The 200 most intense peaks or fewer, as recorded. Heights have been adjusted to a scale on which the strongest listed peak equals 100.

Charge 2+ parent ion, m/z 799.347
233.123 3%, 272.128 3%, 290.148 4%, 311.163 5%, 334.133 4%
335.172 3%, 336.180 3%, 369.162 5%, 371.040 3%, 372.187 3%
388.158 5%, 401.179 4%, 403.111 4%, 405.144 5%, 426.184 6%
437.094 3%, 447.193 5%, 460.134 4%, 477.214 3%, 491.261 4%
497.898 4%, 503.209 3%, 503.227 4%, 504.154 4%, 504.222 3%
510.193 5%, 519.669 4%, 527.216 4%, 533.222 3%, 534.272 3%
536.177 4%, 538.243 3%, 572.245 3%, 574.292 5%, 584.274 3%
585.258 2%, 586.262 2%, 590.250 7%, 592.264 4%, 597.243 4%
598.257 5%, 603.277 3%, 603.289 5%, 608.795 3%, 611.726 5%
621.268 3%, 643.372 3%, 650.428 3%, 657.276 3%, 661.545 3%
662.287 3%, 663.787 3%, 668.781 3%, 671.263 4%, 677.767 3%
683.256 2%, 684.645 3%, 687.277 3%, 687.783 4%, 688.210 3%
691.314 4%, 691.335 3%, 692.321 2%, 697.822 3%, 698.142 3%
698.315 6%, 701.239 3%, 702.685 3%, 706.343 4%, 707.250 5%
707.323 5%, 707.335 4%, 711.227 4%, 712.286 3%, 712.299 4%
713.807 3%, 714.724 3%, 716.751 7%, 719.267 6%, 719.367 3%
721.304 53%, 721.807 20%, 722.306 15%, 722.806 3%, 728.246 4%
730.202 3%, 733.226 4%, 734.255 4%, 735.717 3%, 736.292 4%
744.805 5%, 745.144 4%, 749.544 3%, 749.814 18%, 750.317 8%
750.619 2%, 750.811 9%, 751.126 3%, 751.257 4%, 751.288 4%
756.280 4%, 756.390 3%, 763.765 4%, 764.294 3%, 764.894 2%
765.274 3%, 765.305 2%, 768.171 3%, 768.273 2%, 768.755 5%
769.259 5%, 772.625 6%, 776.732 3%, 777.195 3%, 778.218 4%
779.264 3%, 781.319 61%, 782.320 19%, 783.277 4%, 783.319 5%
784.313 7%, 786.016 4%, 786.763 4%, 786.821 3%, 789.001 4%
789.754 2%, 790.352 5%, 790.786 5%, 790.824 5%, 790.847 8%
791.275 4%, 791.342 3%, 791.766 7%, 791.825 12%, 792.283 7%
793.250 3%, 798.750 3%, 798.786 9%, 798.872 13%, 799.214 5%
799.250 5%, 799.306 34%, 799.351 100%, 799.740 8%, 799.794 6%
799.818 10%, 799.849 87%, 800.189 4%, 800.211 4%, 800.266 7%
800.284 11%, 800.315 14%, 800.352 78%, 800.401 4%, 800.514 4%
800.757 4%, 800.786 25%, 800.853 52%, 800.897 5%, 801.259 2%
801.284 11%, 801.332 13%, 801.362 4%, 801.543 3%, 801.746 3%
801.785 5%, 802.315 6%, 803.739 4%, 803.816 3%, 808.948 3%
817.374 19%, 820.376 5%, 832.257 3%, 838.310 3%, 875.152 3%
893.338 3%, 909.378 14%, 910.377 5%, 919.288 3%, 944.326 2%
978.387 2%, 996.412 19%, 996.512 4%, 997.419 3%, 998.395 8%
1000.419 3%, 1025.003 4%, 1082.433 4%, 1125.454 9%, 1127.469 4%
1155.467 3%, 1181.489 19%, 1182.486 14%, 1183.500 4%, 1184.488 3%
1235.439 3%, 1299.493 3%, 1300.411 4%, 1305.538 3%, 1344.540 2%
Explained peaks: y4 597.243, y6 +PS 781.319, y7 +Q 909.378, y8 +S 996.412, y10 +GQ 1181.489, y11 +Y 1344.540, y12++ +P 721.304, y13++ +G 749.814, b8 817.374, y6-NH3 764.294, y12-H2O++ 712.299, b6-H2O 584.274, b6-NH3 585.258, prec++ 799.351, y12++ 13C 721.807, y12++ 13C2 722.306, y12++ 13C3 722.806, y13++ 13C 750.317, y6-NH3 13C 765.305, y6 13C 782.320, y6 13C2 783.319, y7 13C 910.377, y8 13C 997.419, y10 13C 1182.486, y10 13C2 1183.500
Candidates:
- VGPYGQSQPSC(+57.02)FDR (secure)
Modifications: carbamidomethylation on C11 | Formula: C68H100N20O23S | Theoretical neutral mass: 1596.6991 Da | Cleavages seen: 8 of 13 | Peptide ends: one end was not made by the enzyme | Stretches of unproven order: G5-Q6, P9-S10, C11-R14

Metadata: Recorded for this sample: organism: Macaca fascicularis; material: sperm. The digest was prepared with trypsin. Run on timsTOF Pro.